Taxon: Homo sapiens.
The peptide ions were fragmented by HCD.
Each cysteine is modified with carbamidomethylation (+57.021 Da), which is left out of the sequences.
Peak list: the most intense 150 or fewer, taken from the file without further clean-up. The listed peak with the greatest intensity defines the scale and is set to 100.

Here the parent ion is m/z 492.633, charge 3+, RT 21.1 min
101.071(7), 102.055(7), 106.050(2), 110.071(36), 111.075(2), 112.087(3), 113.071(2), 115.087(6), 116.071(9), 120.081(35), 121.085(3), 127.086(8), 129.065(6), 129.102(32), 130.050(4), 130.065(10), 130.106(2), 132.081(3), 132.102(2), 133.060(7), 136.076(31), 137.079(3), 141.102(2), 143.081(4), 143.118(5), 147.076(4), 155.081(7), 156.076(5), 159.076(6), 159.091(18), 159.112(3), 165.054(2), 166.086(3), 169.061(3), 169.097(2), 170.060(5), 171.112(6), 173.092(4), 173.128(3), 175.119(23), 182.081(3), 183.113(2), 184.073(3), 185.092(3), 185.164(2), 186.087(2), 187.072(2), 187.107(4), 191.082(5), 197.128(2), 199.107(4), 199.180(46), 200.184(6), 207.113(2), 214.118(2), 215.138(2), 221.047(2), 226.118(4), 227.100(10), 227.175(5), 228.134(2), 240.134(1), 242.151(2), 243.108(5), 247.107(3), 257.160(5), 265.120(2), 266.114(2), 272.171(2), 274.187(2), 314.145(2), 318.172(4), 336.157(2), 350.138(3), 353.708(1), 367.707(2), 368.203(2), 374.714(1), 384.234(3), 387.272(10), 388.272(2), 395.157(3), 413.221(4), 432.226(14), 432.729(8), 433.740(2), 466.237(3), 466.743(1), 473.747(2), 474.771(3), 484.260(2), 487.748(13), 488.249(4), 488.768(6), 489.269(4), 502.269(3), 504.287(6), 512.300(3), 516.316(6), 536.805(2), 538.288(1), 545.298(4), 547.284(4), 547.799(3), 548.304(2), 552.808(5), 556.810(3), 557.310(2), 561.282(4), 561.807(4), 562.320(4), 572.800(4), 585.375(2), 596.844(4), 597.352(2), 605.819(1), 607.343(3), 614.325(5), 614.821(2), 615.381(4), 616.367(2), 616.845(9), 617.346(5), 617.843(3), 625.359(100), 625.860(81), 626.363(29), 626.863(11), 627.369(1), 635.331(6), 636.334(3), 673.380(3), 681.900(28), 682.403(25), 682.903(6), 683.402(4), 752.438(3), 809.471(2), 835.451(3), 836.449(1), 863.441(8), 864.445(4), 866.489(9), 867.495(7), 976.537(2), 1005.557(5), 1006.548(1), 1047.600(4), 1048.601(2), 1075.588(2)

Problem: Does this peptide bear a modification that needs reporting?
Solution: No modifications to list.

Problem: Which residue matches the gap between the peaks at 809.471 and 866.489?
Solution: The gap comes to 57.018. The residue that fits is glycine (G), residue mass 57.021.

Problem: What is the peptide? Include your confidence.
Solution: LIGAVRGGHVEIVR 0.99

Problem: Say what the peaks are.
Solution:
101.07,GA-CO internal
102.06,immonium E
110.07,immonium H
111.08,immonium H isotope
112.09,immonium R-NH3
129.07,GA internal
143.12,IG-CO internal
171.11,IG internal
175.12,y1
199.18,a2
200.18,a2 isotope
227.18,b2
228.13,GAV internal
242.15,IGA internal
257.16,y2-NH3
274.19,y2
368.20,y6-NH3++
384.23,GAVR internal
387.27,y3
388.27,y3 isotope
433.74,y8++
516.32,y4
536.81,b11-NH3++
552.81,y10-NH3++
596.84,y11++
615.38,y5
616.85,y12-NH3++
617.35,y12-NH3++ isotope
617.84,y12-NH3++ 2nd isotope
625.36,y12++
625.86,y12++ isotope
626.36,y12++ 2nd isotope
626.86,y12++ 3rd isotope
673.38,y13-NH3++
681.90,y13++
682.40,y13++ isotope
682.90,y13++ 2nd isotope
683.40,y13++ 3rd isotope
752.44,y6
809.47,y7
866.49,y8
867.50,y8 isotope
1005.56,y9-NH3

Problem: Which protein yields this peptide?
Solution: Kinase D-interacting substrate of 220 kDa (KIDINS220, Q9ULH0), residues 273 to 286.

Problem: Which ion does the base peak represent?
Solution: That peak, m/z 625.359, is y12++: the last 12 residues (GAVRGGHVEIVR), charge 2+.